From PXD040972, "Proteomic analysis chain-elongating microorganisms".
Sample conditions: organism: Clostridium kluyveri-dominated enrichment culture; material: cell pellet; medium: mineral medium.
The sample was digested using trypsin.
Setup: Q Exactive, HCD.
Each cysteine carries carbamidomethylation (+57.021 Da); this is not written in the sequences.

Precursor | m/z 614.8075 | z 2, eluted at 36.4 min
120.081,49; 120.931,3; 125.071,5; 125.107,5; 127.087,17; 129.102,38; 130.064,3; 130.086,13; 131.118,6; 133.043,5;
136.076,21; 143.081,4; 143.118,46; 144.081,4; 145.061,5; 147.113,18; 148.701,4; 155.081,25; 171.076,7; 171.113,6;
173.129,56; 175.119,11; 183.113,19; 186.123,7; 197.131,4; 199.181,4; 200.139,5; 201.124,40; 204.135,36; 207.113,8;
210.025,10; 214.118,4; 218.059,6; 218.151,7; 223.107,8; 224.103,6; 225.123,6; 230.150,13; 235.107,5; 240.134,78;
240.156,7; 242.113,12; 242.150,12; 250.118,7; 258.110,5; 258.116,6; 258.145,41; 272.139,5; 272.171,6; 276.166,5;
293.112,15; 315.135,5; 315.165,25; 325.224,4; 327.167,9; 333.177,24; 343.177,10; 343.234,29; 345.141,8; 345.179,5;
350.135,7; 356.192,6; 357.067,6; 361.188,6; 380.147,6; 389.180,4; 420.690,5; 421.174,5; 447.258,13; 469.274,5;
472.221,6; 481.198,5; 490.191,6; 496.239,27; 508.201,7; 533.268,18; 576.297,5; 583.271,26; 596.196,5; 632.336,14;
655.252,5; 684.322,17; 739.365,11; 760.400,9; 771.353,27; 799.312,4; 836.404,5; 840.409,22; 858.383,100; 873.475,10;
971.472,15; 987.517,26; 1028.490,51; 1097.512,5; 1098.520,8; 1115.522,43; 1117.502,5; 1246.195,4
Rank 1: ISGISSTSYEGK
Confidence in the match: 99%
Intensity explained: 59%
Backbone bonds with an ion: 11 of 11
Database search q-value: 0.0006
Matched peaks: 858.383 y(8), 240.134 b(3)-H2O, 173.129 a(2), 1028.490 y(10), 143.118 GI-CO internal, 1115.522 y(11), 258.145 b(3), 201.124 b(2), 129.102 y(1)-H2O, 204.135 y(2), 771.353 y(7), 496.239 y(4), 583.271 y(5), 315.165 y(3)-H2O, 333.177 y(3), 136.076 immonium Y, 183.113 b(2)-H2O, 147.113 y(1), 684.322 y(6), 971.472 y(9), 293.112 YE internal, 230.150 a(3), 130.086 y(1)-NH3, 186.123 y(2)-H2O, 350.135 YEG internal, 171.113 GI internal, 380.147 SYE internal, 345.179 SGIS internal, 1097.512 y(11)-H2O, 145.061 SG internal, 420.690 y(8)-H2O++